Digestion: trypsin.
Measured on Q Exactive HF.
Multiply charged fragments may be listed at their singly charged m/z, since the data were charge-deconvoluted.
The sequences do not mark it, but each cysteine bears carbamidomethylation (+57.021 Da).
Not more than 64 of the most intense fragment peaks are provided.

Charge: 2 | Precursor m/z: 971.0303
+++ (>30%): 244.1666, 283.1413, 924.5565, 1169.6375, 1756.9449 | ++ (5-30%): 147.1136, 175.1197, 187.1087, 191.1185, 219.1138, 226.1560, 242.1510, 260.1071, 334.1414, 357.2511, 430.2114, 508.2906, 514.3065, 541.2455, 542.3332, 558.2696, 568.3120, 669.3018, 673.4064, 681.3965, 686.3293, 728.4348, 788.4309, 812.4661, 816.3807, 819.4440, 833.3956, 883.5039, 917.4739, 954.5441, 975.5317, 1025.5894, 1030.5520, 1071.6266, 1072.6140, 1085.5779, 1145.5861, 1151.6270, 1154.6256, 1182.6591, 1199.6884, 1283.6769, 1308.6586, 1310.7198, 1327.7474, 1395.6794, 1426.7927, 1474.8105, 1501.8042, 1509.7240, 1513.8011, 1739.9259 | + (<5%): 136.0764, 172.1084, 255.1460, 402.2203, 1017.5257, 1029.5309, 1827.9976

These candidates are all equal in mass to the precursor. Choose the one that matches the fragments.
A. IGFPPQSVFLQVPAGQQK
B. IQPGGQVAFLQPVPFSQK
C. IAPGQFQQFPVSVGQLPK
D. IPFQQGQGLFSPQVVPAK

IAPGQFQQFPVSVGQLPK, labeled C.

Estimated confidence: 99%
Matched peaks: 147.1136 is y1+; 226.1560 is y2-H2O+; 244.1666 is y2+; 283.1413 is internal PGQ; 357.2511 is y3+; 430.2114 is internal PGQF; 542.3332 is y5+; 558.2696 is internal PGQFQ; 568.3120 is internal PVSVGQ; 686.3293 is internal PGQFQQ; 728.4348 is y7+; 924.5565 is y9+; 1017.5257 is b9+; 1071.6266 is y10+; 1182.6591 is y11-NH3+; 1199.6884 is y11+; 1310.7198 is y12-NH3+; 1327.7474 is y12+; 1474.8105 is y13+; 1739.9259 is y16-NH3+; 1756.9449 is y16+; 1827.9976 is y17+